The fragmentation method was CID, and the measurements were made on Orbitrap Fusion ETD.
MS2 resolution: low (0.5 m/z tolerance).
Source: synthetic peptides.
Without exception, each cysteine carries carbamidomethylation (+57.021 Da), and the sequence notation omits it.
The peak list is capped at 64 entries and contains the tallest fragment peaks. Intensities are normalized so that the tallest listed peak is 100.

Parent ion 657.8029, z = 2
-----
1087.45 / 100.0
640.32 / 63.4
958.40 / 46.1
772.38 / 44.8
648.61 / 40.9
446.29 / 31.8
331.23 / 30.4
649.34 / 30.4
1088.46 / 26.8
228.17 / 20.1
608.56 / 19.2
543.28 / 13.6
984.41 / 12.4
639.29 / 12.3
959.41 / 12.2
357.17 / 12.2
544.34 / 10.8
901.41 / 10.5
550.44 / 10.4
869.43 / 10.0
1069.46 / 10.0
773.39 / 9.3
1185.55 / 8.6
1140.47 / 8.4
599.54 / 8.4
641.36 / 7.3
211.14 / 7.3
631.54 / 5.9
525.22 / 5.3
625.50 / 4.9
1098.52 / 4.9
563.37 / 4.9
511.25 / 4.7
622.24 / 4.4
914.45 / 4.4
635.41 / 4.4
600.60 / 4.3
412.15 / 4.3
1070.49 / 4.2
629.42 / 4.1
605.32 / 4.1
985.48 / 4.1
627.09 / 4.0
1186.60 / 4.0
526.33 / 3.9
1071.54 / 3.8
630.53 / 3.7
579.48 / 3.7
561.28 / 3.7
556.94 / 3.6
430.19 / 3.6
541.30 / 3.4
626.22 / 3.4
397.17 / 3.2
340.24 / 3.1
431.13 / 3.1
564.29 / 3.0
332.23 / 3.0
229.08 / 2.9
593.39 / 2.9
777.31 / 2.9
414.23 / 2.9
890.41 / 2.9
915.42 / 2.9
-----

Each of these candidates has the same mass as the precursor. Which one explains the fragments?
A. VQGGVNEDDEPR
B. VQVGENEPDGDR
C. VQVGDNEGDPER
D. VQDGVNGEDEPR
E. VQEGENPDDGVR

E fits best.

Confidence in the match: high
Labelled peaks: y10 (1087.45) | b6-NH3 or y6-H2O (640.32) | y9 (958.40) | y7 (772.38) | prec-H2O²⁺ (648.61) | y4 (446.29) | y3 (331.23) | y10 13C (1088.46) | b2 (228.17) | y11²⁺ (608.56) | b5 (543.28) | b9 (984.41) | b6-H2O (639.29) | y9 13C (959.41) | b3 (357.17) | y8 (901.41) | b8 (869.43) | y10-H2O (1069.46) | y7 13C (773.39) | b11 (1140.47) | b2-NH3 (211.14) | b5-H2O (525.22) | b9 13C (985.48) | y5 (561.28) | b4-NH3 (397.17) | b3-NH3 (340.24) | b4 (414.23)